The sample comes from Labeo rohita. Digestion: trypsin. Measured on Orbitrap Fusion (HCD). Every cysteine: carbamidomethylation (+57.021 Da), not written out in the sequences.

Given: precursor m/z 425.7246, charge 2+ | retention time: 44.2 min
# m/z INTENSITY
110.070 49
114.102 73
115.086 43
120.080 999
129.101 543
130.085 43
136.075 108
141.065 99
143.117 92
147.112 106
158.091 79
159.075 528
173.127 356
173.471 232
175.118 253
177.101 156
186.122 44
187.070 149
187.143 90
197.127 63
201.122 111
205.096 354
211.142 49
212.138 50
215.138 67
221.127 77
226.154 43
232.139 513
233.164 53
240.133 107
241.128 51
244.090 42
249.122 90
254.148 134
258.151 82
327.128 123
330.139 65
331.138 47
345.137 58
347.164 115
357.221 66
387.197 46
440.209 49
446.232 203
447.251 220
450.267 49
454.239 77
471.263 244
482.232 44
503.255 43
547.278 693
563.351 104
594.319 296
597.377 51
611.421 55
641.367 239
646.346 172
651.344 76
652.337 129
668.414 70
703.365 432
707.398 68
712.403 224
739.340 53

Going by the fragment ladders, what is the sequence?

The precursor m/z of 425.7246 at charge 2+ translates to a neutral mass of 849.435 Da.

y ions, from the C-terminus, starting at water plus a proton (19.018):
y1 175.118: +156.100 = R
y2 232.139: +57.021 = G
y3 347.164: +115.025 = D
y4 446.232: +99.068 = V
y5 547.278: +101.046 = T
y6 646.346: +99.068 = V
y7 703.365: +57.019 = G
Between the last y ion and the whole peptide (MH+): 147.08 = F

The matched peptide reads FGVTVDGR and has a calculated mass of 849.434 Da.

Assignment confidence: 99%
Assigned peaks:
imm. F: 120.08
y(1)-NH3: 158.09
int(VT-CO): 173.13
y(1): 175.12
a(2): 177.10
int(VT): 201.12
b(2): 205.10
y(2): 232.14
y(3)-NH3: 330.14
y(3): 347.16
b(4)-H2O: 387.20
y(4): 446.23
y(5): 547.28
y(6): 646.35
y(7): 703.37